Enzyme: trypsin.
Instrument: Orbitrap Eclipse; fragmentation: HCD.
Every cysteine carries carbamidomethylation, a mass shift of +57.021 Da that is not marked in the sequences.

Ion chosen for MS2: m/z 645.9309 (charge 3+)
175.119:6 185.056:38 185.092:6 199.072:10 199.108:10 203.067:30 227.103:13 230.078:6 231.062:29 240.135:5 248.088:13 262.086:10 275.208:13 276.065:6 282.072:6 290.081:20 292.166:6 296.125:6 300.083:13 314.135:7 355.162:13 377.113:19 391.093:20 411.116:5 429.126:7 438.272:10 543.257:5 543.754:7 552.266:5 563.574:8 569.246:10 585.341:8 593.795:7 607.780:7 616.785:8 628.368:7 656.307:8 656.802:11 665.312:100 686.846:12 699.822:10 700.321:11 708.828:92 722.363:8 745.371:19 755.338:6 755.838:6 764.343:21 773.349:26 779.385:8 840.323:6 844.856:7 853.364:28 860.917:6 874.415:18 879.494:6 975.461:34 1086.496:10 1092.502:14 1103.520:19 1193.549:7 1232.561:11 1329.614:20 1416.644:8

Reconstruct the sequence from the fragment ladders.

The precursor at m/z 645.9309, charge 3+, has a neutral mass of 1934.771 Da.

The y-ion series, read from the C-terminus, with a start of 19.018 (water plus a proton):
y2 275.208: +256.190 = maybe K + K
y3 438.272: +163.064 = Y
y4 585.341: +147.069 = F
y5 745.371: +160.030 = C(+57.02)
y6 874.415: +129.044 = E
y7 975.461: +101.046 = T
y8 1103.520: +128.059 = Q
y9 1232.561: +129.041 = E
y10 1329.614: +97.053 = P
y11 1416.644: +87.030 = S
Between the last y ion and the whole peptide (MH+): 519.13 = a gap, left open

b-ion series, N-terminus onward, starting at 1.007 (a proton):
b2 231.062: +230.055 = maybe D + D
b3 391.093: +160.031 = C(+57.02)

Between the cleavages of b 391.093 and y 1416.644, by the precursor mass: 129.05 = E

The steps fix [230.055]CESPEQTECFY[256.190], where a mass stands for residues that they leave open.

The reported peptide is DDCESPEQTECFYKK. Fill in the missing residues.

230.055: DD, 230.054 by calculation
256.190: KK, 256.190 by calculation
The whole peptide comes to 1934.766 Da, against 1934.771 measured.

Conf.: 99%
Peak assignments: 275.208 [y(2)] | 438.272 [y(3)] | 585.341 [y(4)] | 745.371 [y(5)] | 874.415 [y(6)] | 975.461 [y(7)] | 1103.520 [y(8)] | 552.266 [y(8)++] | 1232.561 [y(9)] | 616.785 [y(9)++] | 1329.614 [y(10)] | 665.312 [y(10)++] | 1416.644 [y(11)] | 708.828 [y(11)++] | 773.349 [y(12)++] | 853.364 [y(13)++] | 569.246 [y(13)+++] | 231.062 [b(2)] | 391.093 [b(3)] | 1086.496 [y(8)-NH3] | 543.257 [y(8)-H2O++] | 543.754 [y(8)-NH3++] | 607.780 [y(9)-H2O++] | 656.307 [y(10)-H2O++] | 656.802 [y(10)-NH3++] | 699.822 [y(11)-H2O++] | 700.321 [y(11)-NH3++] | 764.343 [y(12)-H2O++] | 844.856 [y(13)-NH3++] | 203.067 [a(2)] | 185.092 [internal-SP] | 199.108 [internal-PE-CO] | 227.103 [internal-PE] | 262.086 [internal-CE-CO] | 276.065 [internal-DC] | 290.081 [internal-CE] | 292.166 [internal-YK] | 296.125 [internal-ESP-H2O] | 314.135 [internal-ESP] | 355.162 [internal-PEQ] | 377.113 [internal-CES]